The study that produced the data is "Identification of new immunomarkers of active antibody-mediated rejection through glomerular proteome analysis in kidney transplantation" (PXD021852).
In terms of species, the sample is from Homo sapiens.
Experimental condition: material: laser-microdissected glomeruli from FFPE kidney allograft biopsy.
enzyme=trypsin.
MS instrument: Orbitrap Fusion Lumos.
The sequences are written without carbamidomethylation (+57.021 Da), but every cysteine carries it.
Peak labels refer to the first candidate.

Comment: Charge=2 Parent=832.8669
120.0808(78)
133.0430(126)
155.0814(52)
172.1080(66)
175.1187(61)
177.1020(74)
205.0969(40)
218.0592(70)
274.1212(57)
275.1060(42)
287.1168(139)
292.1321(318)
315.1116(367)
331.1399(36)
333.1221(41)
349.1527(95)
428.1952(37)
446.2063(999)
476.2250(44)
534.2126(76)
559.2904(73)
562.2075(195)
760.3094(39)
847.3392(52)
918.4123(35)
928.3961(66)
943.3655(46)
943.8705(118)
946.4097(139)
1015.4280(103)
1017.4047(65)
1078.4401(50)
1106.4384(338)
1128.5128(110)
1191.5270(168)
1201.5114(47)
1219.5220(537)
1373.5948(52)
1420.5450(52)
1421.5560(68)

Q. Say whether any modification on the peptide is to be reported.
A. No, nothing to report.

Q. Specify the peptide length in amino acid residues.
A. 14 residues in total.

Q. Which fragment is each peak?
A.
* 292.13 = y(2)
* 349.15 = y(3)
* 446.21 = y(4)
* 559.29 = y(5)
* 562.21 = b(4)
* 760.31 = b(6)
* 847.34 = b(7)
* 946.41 = b(8)
* 1106.44 = b(9)
* 1219.52 = b(10)
* 1373.59 = b(12)
* 274.12 = y(2)-18
* 428.20 = y(4)-18
* 928.40 = b(8)-18
* 1201.51 = b(10)-18
* 534.21 = a(4)
* 918.41 = a(8)
* 1078.44 = a(9)
* 1191.53 = a(10)
* 155.08 = int PG
* 218.06 = int GC
* 315.11 = int PGC
* 133.04 = imm(C(cam))

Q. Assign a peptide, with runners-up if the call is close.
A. TCYHPTSVCLPGCL
Estimated confidence: 99%
Not ruled out: n/a